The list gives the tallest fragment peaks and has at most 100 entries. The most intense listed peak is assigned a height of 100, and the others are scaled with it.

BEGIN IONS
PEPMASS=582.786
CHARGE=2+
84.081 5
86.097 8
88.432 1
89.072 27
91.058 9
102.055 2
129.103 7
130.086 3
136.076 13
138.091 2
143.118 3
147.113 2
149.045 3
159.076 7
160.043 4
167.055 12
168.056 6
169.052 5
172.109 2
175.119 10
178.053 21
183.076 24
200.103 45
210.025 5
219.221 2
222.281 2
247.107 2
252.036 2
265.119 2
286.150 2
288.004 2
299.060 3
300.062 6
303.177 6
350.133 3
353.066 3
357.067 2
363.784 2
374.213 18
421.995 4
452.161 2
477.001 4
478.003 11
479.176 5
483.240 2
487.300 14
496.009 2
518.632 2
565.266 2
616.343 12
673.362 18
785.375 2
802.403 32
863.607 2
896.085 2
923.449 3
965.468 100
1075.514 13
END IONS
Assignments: 175.119 is y1+; 303.177 is y2+; 374.213 is y3+; 487.300 is y4+; 673.362 is y5+; 802.403 is y6+; 965.468 is y7+; 483.240 is y7++; 200.103 is b2+; 286.150 is y2-NH3+; 785.375 is y6-NH3+; 1075.514 is y8-H2O+; 183.076 is b2-NH3+; 172.109 is a2+; 479.176 is internal YEE[+57.0215]; 86.097 is L/I immonium; 102.055 is E immonium; 136.076 is Y immonium
Peptide candidates:
  AQYEE[+57.0215]IAQR (weak)
  AQYE[+57.0215]EIAQR (very weak)

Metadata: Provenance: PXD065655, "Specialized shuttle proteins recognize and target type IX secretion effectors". Organism of origin: Flavobacterium johnsoniae. Conditions of this sample: strain: CJ1827 (streptomycin-resistant derivative of ATCC 17061); material: cell lysate; medium: Casitone Yeast Extract (CYE); extract: anti-GFP co-immunoprecipitation after DSSO cross-linking. Enzyme used for proteolysis: trypsin. The peptides were measured on Q Exactive Plus. These are deconvoluted peaks, so an ion of higher charge, the precursor included, can appear at its 1+ m/z.